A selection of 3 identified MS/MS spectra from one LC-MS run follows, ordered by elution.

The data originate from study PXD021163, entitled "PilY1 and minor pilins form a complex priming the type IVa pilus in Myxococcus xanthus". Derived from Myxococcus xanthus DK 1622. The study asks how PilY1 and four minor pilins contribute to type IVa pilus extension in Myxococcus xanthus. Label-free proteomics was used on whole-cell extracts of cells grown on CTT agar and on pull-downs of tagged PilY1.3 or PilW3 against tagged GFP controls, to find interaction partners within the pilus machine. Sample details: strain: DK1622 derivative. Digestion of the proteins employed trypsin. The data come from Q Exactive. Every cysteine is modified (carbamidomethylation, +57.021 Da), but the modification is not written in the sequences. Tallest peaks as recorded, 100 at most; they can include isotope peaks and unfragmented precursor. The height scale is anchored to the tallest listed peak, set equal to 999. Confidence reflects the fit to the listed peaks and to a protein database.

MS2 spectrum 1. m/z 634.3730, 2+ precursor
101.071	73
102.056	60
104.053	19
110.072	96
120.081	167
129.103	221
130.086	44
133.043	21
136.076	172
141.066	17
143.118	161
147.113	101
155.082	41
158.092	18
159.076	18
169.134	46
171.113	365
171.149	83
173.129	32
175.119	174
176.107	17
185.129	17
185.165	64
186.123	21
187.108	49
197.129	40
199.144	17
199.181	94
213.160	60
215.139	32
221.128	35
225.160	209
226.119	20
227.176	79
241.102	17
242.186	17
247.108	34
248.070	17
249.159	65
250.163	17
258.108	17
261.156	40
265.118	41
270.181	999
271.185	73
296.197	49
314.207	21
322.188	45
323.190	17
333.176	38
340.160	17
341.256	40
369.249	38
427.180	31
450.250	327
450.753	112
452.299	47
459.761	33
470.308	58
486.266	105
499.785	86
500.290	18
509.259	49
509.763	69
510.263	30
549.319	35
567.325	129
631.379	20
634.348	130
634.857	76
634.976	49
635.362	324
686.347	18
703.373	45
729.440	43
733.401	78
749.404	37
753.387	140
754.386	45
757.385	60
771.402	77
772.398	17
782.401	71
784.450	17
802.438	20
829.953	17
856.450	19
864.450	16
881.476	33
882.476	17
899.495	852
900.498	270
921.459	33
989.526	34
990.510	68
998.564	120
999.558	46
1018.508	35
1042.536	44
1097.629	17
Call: VVAKLAGVPEER [0.90]
Modifications: none
Formula: C56H98N16O17
Calculated monoisotopic mass: 1266.7296 Da
Matched intensity: 22%
Source protein: ClpA/B family protein (MXAN_4178, Q1D4S0)
Species: Myxococcus xanthus
Assigned peaks: 102.06 immonium E, 158.09 y1-NH3, 171.15 a2, 175.12 y1, 199.14 b2, 242.19 a3, 270.18 b3, 271.19 b3 iso1, 499.79 y9(2+), 500.29 y9(2+) iso1, 686.35 y6, 757.39 y7, 998.56 y9, 999.56 y9 iso1

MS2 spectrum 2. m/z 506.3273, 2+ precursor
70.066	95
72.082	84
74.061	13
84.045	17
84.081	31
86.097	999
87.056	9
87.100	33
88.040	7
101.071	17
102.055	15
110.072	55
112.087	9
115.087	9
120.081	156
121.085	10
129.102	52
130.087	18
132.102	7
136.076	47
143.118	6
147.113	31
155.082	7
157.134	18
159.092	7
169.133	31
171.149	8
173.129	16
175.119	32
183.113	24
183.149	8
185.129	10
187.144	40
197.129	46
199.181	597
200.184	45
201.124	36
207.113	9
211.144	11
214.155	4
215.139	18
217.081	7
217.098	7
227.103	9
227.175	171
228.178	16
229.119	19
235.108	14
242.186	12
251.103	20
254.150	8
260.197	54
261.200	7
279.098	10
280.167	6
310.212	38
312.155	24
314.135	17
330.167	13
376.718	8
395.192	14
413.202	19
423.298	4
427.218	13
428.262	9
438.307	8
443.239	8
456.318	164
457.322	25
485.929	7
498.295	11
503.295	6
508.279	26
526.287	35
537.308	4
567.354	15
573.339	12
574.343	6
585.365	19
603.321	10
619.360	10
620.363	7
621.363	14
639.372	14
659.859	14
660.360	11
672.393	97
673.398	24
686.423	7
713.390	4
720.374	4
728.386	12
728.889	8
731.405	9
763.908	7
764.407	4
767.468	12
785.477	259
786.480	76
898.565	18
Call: LILSEPVLK [0.99]
Modifications: none
Formula: C48H86N10O13
Calculated monoisotopic mass: 1010.6376 Da
Matched intensity: 79%
Source protein: RNA methyltransferase, TrmH family (MXAN_2082, Q1DAL2)
Species: Myxococcus xanthus
Assigned peaks: 70.07 immonium P, 72.08 immonium V, 84.05 immonium E-H2O, 84.08 immonium K-NH3, 86.10 immonium L/I, 87.10 immonium L/I iso1, 102.06 immonium E, 129.10 y1-H2O, 130.09 y1-NH3, 147.11 y1, 169.13 internal-PV-CO, 173.13 internal-LS-CO, 183.11 internal-LS-H2O, 197.13 internal-PV, 199.18 a2, 200.18 a2 iso1, 201.12 internal-LS, 217.08 internal-SE, 227.10 internal-EP, 227.18 b2, 228.18 b2 iso1, 242.19 y2-H2O, 260.20 y2, 261.20 y2 iso1, 310.21 internal-PVL, 312.16 internal-LSE-H2O, 314.14 internal-SEP, 330.17 internal-LSE, 413.20 internal-SEPV, 427.22 internal-LSEP, 438.31 y4-H2O, 456.32 y4, 457.32 y4 iso1, 567.35 y5-H2O, 585.37 y5, 672.39 y6, 673.40 y6 iso1, 767.47 y7-H2O, 785.48 y7, 786.48 y7 iso1, 898.57 y8

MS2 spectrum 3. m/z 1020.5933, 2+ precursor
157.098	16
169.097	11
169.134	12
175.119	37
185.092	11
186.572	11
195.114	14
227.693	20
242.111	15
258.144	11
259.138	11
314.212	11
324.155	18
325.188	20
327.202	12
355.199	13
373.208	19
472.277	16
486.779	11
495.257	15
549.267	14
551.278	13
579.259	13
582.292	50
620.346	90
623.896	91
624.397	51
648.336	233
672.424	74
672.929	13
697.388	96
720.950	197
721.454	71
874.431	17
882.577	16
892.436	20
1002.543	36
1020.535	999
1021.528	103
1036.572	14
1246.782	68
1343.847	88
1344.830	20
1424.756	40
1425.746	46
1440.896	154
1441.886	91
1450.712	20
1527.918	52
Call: GTPSGLSPPPPVAPILLSLAR [0.90]
Modifications: none
Formula: C94H158N24O26
Calculated monoisotopic mass: 2039.1779 Da
Matched intensity: 35%
Source protein: Nonribosomal peptide synthetase (MXAN_4002, Q1D591)
Species: Myxococcus xanthus
Assigned peaks: 157.10 internal-PS-CO, 169.10 internal-AP, 175.12 y1, 185.09 internal-PS, 195.11 internal-PP, 242.11 internal-PSG, 258.14 internal-SGL, 355.20 internal-PSGL, 495.26 b6-H2O, 582.29 b7-H2O, 623.90 y12(2+), 624.40 y12(2+) iso1, 672.42 y13(2+), 672.93 y13(2+) iso1, 720.95 y14(2+), 721.45 y14(2+) iso1, 882.58 y8, 1246.78 y12, 1343.85 y13, 1440.90 y14, 1527.92 y15